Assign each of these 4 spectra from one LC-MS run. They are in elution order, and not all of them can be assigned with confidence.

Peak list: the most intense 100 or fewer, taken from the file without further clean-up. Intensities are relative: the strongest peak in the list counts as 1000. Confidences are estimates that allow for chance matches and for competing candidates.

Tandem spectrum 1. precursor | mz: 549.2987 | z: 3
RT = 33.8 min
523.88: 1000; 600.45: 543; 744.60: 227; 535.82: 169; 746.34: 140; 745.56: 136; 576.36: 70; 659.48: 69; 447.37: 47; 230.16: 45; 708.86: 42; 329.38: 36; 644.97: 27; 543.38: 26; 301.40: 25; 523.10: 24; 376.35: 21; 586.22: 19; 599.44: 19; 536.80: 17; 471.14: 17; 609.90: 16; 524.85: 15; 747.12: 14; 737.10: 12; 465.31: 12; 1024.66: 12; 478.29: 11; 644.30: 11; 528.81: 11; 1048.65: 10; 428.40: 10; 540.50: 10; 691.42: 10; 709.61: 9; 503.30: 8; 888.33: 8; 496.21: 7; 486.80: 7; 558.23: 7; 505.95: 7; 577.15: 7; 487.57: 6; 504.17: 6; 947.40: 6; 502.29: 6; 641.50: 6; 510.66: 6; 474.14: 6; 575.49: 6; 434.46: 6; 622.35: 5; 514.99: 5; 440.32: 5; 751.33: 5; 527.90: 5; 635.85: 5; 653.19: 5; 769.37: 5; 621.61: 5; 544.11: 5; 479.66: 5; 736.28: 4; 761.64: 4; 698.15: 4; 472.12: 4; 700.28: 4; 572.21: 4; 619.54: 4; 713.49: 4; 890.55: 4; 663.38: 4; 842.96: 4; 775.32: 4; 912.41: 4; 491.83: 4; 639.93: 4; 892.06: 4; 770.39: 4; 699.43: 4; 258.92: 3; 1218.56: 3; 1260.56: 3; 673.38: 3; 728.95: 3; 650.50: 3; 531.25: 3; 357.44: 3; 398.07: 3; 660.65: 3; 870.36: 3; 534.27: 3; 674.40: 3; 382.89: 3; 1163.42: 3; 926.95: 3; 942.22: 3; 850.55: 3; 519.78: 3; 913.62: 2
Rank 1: [TMT6plex]-VVGDVAYDEAK[TMT6plex], carrying a sodium ion in place of a proton (+21.982 Da) at an undetermined site
Posterior probability: 90%
Peaks accounted for:
523.88 y7++
600.45 b4 or b9++
659.48 y10++
447.37 y2
329.38 b1
543.38 parent-H2O+++
301.40 a1
376.35 y1

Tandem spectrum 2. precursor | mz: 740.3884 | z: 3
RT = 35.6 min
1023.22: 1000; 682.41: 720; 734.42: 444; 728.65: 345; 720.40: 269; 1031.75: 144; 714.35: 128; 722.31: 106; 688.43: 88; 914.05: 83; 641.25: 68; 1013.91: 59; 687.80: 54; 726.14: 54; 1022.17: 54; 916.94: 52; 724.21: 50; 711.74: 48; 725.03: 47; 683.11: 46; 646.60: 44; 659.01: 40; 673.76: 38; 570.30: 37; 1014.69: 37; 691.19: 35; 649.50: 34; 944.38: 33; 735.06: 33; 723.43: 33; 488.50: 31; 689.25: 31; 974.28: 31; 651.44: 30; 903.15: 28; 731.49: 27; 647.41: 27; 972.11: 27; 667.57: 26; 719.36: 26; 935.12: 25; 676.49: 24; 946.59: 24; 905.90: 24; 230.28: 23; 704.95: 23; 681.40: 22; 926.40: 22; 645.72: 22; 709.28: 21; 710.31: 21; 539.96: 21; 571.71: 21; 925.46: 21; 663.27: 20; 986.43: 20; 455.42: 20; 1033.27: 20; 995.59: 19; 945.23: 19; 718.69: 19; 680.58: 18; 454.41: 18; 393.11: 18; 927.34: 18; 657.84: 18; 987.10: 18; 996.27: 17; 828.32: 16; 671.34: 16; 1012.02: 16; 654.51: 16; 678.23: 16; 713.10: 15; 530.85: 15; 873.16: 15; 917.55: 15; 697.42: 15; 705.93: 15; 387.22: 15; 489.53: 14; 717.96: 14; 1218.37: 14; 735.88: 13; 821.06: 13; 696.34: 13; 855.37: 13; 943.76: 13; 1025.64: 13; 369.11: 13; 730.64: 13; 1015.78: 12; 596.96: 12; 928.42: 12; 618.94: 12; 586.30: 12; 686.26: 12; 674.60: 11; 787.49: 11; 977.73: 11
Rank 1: unassigned

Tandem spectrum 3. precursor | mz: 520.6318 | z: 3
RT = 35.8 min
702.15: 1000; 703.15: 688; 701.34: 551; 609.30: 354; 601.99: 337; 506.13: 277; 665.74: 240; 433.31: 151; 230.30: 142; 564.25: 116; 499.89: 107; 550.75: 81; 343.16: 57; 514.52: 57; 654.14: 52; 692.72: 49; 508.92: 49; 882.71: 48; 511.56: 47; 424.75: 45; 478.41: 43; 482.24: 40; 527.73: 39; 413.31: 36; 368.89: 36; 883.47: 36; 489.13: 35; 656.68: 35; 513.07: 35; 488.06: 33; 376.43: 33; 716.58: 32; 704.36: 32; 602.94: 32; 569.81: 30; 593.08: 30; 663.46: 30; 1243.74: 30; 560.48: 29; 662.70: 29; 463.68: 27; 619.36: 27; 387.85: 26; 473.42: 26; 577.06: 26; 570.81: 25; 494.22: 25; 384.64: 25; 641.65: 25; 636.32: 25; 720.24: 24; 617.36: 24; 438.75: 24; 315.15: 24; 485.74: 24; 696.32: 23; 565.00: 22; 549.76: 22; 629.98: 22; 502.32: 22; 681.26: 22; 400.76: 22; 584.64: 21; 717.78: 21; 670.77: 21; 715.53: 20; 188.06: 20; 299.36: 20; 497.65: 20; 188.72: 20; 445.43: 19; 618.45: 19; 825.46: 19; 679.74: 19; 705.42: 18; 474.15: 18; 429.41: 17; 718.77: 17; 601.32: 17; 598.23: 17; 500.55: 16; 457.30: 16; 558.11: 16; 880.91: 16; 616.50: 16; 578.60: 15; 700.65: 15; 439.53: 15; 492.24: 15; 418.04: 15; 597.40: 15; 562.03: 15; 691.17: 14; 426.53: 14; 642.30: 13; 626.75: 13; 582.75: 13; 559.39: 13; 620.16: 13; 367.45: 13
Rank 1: [TMT6plex]-IYAGTGALEGK[TMT6plex], carrying a sodium ion in place of a proton (+21.982 Da) at an undetermined site
Posterior probability: 90%
Peaks accounted for:
609.30 y10++
506.13 b2
433.31 y2
564.25 b9++
343.16 b1
527.73 y9++
413.31 y6++
463.68 y7++
384.64 y5++
315.15 a1

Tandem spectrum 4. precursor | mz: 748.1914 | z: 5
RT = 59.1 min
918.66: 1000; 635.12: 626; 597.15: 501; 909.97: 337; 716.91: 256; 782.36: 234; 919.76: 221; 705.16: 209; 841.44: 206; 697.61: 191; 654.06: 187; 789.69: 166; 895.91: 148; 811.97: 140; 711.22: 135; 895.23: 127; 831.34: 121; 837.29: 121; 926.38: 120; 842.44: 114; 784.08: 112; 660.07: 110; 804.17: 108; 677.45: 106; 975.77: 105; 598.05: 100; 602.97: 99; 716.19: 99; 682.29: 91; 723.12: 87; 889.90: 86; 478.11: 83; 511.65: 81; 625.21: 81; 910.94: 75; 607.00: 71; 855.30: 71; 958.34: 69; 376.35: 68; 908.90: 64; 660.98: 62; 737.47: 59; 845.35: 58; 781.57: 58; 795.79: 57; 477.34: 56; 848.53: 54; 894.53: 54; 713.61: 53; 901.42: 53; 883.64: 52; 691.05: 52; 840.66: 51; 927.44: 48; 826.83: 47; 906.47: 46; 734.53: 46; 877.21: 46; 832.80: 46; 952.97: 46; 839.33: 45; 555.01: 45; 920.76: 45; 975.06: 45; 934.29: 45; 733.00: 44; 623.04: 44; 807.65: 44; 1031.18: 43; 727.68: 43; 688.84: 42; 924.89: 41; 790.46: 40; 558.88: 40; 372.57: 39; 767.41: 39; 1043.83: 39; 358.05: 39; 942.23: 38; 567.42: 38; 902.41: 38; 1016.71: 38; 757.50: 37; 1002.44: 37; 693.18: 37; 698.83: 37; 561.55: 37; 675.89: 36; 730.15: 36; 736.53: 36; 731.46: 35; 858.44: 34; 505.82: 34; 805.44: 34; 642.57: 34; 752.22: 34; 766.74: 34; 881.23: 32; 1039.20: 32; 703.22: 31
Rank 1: [TMT6plex]-HTHVQDGEAGGITQQIGATNVPLEAINEQTK[TMT6plex], carrying a sodium ion in place of a proton (+21.982 Da) at an undetermined site
Posterior probability: 90%
Peaks accounted for:
918.66 y15++
635.12 b16+++
597.15 b15+++
909.97 y15-H2O++ or y15-NH3++
782.36 b21+++
697.61 y10++
711.22 b19+++
895.23 b15++
926.38 b25+++
660.07 b11++
804.17 y12++
602.97 b9++
376.35 y1
477.34 y2
848.53 y5
734.53 y4

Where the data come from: Organisms in this study: Homo sapiens and Mus musculus. Experimental condition: material: sorted blood reticulocytes; method: TMT multiplexed, SPS-MS3 with FAIMS; fraction: BPRP fraction 11. Digestion was done with trypsin. The method of fragmentation was CID. MS2 resolution: low (0.5 m/z tolerance).